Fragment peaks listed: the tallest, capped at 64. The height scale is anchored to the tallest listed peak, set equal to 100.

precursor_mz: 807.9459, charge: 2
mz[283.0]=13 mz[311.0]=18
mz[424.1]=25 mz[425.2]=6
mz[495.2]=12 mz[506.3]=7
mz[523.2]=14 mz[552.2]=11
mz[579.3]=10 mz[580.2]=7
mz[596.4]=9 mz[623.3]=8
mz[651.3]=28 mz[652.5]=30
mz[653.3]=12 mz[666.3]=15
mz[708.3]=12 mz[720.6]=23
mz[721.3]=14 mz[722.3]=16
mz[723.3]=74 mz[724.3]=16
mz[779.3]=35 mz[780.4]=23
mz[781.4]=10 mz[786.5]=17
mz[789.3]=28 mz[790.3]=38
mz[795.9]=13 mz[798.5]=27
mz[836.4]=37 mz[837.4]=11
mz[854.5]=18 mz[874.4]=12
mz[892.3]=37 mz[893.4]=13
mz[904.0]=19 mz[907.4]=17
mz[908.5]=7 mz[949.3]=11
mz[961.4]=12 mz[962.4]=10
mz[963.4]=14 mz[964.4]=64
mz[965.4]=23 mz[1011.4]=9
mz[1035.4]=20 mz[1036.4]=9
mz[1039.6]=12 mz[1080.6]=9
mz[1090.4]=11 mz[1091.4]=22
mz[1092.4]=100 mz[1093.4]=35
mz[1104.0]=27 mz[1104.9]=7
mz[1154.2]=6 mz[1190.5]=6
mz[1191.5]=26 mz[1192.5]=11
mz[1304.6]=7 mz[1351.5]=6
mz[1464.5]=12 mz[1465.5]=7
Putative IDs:
- YFLVGAGAIGC[+57.0215]ELLK[+4.0251]: 99%
Mods: carbamidomethylation on C11 and a SILAC label on K15 | Monoisotopic mass: 1613.8789 Da | Matched intensity: 64% | Protein match: Ubiquitin-like modifier-activating enzyme 1 (UBA1, P22314) | Position in protein: 471-485 | Neutral mass: 1613.877 Da | Residues the ladder does not order: Y1-F2, E12-L13, L14-K15
Fragment ions:
1092.4	y11
723.3	y6
964.4	y9
892.3	b9
836.4	y7
1093.4	y11 iso1
779.3	b8
651.3	b6
1191.5	y12
424.1	b3
965.4	y9 iso1
1091.4	b11-18
1035.4	y10
311.0	b2
907.4	y8
724.3	y6 iso1
666.3	y5
523.2	b4
283.0	a2
893.4	b9 iso1
708.3	b7
874.4	b9-18
495.2	a4
1192.5	y12 iso1
552.2	a5
837.4	y7 iso1
949.3	b10
1036.4	y10 iso1
596.4	y12^2
623.3	a6
580.2	b5
1304.6	y13
908.5	y8 iso1
506.3	y4
1351.5	b13
425.2	b3 iso1

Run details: Source organism: Homo sapiens. The study searches for cellular proteins that bind the interferon-induced antiviral protein MX2 in human 293T cells. Tagged MX2, MX1, the MX2 R11-13A mutant, GFP or GFP fused to the MX2 amino-terminal domain, or empty vector were over-expressed in cells labelled by 3-plex SILAC, affinity purified, pooled and compared by binding protein ratios. The sample: strain: 293T; material: cell lysate; extract: streptavidin affinity purification. Peptides were produced with trypsin as the protease. Acquisition instrument: LTQ Orbitrap Velos. Fragment m/z values are accurate only to about 0.5.